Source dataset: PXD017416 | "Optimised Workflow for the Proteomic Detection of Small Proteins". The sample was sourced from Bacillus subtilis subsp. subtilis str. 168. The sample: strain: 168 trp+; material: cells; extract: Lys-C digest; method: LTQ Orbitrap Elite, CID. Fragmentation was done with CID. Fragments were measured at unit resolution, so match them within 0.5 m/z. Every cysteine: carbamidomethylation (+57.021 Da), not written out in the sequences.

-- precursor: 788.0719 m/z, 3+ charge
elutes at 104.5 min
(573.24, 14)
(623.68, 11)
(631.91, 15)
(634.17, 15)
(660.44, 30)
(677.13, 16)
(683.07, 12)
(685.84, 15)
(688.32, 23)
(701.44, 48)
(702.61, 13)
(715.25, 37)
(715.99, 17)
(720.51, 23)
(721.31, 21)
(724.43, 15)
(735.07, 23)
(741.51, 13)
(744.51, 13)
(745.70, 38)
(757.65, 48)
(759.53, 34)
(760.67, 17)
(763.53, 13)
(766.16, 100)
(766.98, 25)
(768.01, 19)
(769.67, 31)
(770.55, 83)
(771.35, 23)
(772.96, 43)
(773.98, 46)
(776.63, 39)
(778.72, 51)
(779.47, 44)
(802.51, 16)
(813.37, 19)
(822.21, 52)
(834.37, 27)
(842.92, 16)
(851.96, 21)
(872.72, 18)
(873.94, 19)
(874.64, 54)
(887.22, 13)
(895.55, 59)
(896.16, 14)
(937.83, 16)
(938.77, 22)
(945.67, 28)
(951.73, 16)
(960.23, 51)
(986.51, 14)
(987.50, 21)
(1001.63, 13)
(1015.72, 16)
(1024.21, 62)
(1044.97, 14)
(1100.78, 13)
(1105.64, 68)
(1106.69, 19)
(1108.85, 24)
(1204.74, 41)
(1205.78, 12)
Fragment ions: y5 (660.44), y6 +V (759.53), y7 +L (872.72), y8 +D (987.50), y9 +L (1100.78), y11^2 +NR (685.84), y13^2 +NA (778.72), y14^2 +S (822.21), y15^2 +F (895.55), y16^2 +E (960.23), y17^2 +Q (1024.21), b5 (573.24), b11^2 (631.91), b12^2 +L (688.32), b13^2 +D (745.70), b14^2 +L (802.51), b15^2 +V (851.96), b19^2 (1108.85), y6 iso1 (760.67)
Match: DSLQEFSNANRLDLVDK(carb)VQK, 85%; something unlisted, 15%
Mods: carbamylation on K17 | Formula: C100H164N30O36 | Theoretical neutral mass: 2361.1925 Da | Precursor mass error: +0.6 ppm | Intensity explained: 32% | Bond coverage: 12 of 19 | Taxon: Bacillus subtilis | Precursor neutral mass: 2361.194 Da | Order not shown by the fragments: D1-L3, N8-A9, N10-R11, D16-Q19